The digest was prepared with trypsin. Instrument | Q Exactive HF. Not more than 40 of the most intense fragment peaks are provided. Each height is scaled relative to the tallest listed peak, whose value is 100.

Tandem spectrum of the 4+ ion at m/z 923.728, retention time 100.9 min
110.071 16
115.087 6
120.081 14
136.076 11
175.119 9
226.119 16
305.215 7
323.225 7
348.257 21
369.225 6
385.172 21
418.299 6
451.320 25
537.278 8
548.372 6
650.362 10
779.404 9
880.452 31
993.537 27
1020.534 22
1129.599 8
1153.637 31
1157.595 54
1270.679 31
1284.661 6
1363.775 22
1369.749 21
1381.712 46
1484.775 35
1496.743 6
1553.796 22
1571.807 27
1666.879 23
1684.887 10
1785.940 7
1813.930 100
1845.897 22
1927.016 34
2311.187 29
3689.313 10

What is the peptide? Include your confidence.
1. (tmtpro)-LMQDDLHIVDSLELPTADPQYLTELAQYR (99%)

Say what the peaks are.
immonium H at 110.071; immonium Y at 136.076; y1 at 175.119; internal-PQ at 226.119; whole tag at 305.215; internal-PTAD at 385.172; b1 at 418.299; y4 at 537.278; y5 at 650.362; y6 at 779.404; y7 at 880.452; y8 at 993.537; b6 at 1020.534; a7 at 1129.599; b7 at 1157.595; b8 at 1270.679; y10 at 1284.661; b9 at 1369.749; y11 at 1381.712; b10 at 1484.775; y12 at 1496.743; b11-H2O at 1553.796; b11 at 1571.807; b12-H2O at 1666.879; b12 at 1684.887; a13 at 1785.940; b13 at 1813.930; b14 at 1927.016; b18 at 2311.187